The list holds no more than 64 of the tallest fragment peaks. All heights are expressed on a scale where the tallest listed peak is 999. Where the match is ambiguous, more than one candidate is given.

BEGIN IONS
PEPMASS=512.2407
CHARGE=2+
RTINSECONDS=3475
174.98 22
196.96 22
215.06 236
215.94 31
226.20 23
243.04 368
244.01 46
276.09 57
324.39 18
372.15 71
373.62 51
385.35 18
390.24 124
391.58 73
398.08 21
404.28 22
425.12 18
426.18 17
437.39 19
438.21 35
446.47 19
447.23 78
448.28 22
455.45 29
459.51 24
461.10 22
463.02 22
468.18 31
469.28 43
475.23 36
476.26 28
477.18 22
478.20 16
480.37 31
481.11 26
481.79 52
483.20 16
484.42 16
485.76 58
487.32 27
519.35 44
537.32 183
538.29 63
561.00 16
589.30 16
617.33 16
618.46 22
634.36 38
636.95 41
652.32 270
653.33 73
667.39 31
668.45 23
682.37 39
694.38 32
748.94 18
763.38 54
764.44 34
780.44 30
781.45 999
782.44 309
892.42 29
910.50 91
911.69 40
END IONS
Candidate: LEEDFNTR, confident
Formula: C43H66N12O17
Share of listed intensity explained: 68%
Backbone bonds with an ion: 6 of 7
Residues whose order the peaks leave open: T7-R8
Peak labels:
215.06  a(2)
243.04  b(2)
276.09  y(2)
390.24  y(3)
469.28  b(4)-H2O
487.32  b(4)
519.35  y(4)-H2O
537.32  y(4)
538.29  y(4) M+1
652.32  y(5)
653.33  y(5) M+1
763.38  y(6)-H2O
781.45  y(6)
782.44  y(6) M+1
892.42  y(7)-H2O
910.50  y(7)
911.69  y(7) M+1

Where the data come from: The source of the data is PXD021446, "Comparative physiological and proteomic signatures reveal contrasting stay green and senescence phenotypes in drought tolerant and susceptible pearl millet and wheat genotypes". Organisms in this study: Triticum aestivum and [Pennisetum] glaucum subsp. monodii. Experimental condition: extract: total protein, SDS-PAGE pre-fractionated, in-gel tryptic digest. The peptides come from proteins digested with trypsin. Spectra were acquired by CID fragmentation; the instrument was LTQ Orbitrap Elite. Fragment tolerance: 0.5 m/z.